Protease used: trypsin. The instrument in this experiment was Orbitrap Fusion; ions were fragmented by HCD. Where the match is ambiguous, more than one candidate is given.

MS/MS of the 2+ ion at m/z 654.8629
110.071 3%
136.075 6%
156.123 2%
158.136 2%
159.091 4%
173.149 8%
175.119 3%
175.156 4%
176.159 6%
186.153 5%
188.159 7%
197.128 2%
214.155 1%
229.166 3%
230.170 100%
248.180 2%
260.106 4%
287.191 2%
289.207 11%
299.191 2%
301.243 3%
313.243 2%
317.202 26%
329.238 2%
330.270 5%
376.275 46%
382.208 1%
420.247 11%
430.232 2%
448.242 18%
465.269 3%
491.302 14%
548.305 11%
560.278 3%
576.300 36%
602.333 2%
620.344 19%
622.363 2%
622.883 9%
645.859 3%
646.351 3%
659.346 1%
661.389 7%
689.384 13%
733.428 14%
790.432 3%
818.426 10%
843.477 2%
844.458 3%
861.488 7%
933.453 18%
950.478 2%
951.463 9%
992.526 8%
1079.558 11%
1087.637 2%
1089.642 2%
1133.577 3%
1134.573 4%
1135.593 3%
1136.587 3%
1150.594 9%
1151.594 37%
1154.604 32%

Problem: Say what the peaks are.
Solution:
376.275 → y1
491.302 → y2
620.344 → y3
733.428 → y4
861.488 → y5
992.526 → y6
317.202 → b1
448.242 → b2
576.300 → b3
689.384 → b4
818.426 → b5
933.453 → b6
602.333 → y3-H2O
843.477 → y5-H2O
844.458 → y5-NH3
430.232 → b2-H2O
289.207 → a1
420.247 → a2
548.305 → a3
661.389 → a4
790.432 → a5
645.859 → prec-H2O++
646.351 → prec-NH3++
260.106 → int(MQ)
230.170 → cleaved tag

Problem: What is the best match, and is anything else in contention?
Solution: [TMT6plex]-SMQIEDK[TMT6plex]
Probability correct: 0.99
Alternatives: none

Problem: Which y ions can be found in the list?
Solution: y1, y2, y3, y4, y5 and y6.

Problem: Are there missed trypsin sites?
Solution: Missed cleavages: none.

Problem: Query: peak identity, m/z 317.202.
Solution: m/z 317.202 corresponds to b1, i.e. the first residue (S), charge 1+.